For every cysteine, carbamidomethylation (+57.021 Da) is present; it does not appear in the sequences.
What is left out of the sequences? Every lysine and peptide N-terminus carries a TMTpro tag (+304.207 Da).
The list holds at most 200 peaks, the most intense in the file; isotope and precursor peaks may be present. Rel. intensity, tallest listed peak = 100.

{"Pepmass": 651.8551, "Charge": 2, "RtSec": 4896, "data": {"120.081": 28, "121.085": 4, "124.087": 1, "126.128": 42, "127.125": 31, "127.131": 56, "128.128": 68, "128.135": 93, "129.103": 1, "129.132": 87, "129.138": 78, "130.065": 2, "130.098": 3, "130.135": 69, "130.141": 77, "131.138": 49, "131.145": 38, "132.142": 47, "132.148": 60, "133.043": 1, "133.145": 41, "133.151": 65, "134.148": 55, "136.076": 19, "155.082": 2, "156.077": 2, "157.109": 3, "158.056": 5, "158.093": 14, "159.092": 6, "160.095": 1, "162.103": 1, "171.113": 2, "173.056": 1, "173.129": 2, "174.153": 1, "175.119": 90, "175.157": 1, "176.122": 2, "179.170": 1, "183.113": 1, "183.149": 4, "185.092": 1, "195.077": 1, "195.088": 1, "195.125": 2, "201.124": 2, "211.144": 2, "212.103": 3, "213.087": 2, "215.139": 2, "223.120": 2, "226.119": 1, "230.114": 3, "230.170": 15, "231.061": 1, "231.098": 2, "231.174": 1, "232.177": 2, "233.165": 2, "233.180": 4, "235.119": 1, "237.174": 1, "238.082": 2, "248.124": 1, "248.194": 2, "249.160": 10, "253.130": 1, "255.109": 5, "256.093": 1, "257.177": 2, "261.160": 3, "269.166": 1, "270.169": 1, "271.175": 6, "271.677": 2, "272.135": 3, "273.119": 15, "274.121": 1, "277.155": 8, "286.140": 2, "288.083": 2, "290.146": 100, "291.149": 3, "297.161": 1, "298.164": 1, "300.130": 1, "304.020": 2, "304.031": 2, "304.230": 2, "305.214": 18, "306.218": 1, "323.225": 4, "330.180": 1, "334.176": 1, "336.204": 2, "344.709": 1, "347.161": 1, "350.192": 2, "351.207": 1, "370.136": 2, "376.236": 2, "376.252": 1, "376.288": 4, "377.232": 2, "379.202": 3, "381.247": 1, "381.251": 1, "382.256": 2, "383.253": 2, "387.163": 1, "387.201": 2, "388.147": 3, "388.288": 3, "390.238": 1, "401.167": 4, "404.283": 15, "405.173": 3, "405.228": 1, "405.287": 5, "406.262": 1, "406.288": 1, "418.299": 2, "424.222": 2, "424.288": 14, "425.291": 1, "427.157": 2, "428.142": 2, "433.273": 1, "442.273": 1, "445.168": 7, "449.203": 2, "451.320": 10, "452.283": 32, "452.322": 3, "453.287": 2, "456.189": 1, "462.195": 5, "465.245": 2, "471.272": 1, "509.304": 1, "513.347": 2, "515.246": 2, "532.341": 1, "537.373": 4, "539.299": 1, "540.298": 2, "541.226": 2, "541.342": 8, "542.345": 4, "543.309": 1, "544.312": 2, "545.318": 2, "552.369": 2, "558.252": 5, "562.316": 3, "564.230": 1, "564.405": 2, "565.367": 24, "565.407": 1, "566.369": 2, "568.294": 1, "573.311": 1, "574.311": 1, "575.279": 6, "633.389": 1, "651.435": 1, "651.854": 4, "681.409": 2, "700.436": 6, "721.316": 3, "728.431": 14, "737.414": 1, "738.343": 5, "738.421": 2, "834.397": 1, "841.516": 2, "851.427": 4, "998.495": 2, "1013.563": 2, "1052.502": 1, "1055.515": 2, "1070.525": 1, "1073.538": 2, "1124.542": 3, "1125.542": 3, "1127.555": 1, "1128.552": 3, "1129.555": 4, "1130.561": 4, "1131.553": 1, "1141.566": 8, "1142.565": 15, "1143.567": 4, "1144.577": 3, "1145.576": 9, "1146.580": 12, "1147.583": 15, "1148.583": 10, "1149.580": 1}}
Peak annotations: 290.146 -> y2, 128.135 -> tag reporter, 175.119 -> y1, 129.132 -> tag reporter, 129.138 -> tag reporter, 130.141 -> tag reporter, 130.135 -> tag reporter, 128.128 -> tag reporter, 133.151 -> tag reporter, 132.148 -> tag reporter, 127.131 -> tag reporter, 134.148 -> tag reporter, 131.138 -> tag reporter, 132.142 -> tag reporter, 126.128 -> tag reporter, 133.145 -> tag reporter, 131.145 -> tag reporter, 452.283 -> b1, 127.125 -> tag reporter, 120.081 -> Imm-F, 565.367 -> b2, 136.076 -> Imm-Y, 305.214 -> tag ion, 273.119 -> y2-NH3, 158.093 -> y1-NH3, 424.288 -> a1, 728.431 -> b3, 249.160 -> internal LY-CO, 277.155 -> internal LY, 445.168 -> y4-NH3, 700.436 -> a3, 575.279 -> y5, 738.343 -> y6, 558.252 -> y5-NH3, 462.195 -> y4, 851.427 -> y7, 401.167 -> internal LGDD, 651.854 -> prec 2+, 537.373 -> a2, 121.085 -> Imm-F isotope, 405.173 -> y3, 272.135 -> y2-H2O, 388.147 -> y3-NH3, 291.149 -> y2 isotope, 721.316 -> y6-NH3, 157.109 -> y1-H2O, 286.140 -> internal LGD, 453.287 -> b1 isotope, 449.203 -> internal YLGD, 1013.563 -> b6, 288.083 -> internal GDD, 171.113 -> internal LG, 176.122 -> y1 isotope, 566.369 -> b2 isotope, 841.516 -> b4, 387.163 -> y3-H2O, 173.056 -> internal GD, 306.218 -> tag ion isotope, 425.291 -> a1 isotope, 334.176 -> internal YLG, 274.121 -> y2-NH3 isotope, 390.238 -> internal LYL, 834.397 -> y7-NH3, 231.061 -> internal DD
Candidates, best first:
- FLYLGDDR (near certain)
Formula: C54[13C]7H92N12[15N]2O17
Monoisotopic mass: 1301.6940 Da
Precursor error: +1.2 ppm
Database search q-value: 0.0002
Protein: Guanine deaminase (Gda, Q9WTT6)
Protein positions: 428-435
Protein's organism: Rattus norvegicus
Order not fixed by the main ion series: none

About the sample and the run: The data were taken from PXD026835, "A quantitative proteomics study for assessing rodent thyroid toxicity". Taxon: Rattus norvegicus. The sample: strain: Wistar (RjHan:WI), male; material: liver; fraction: 2. Protease for the digest: trypsin. Note that the data were acquired on Q Exactive HF with HCD fragmentation.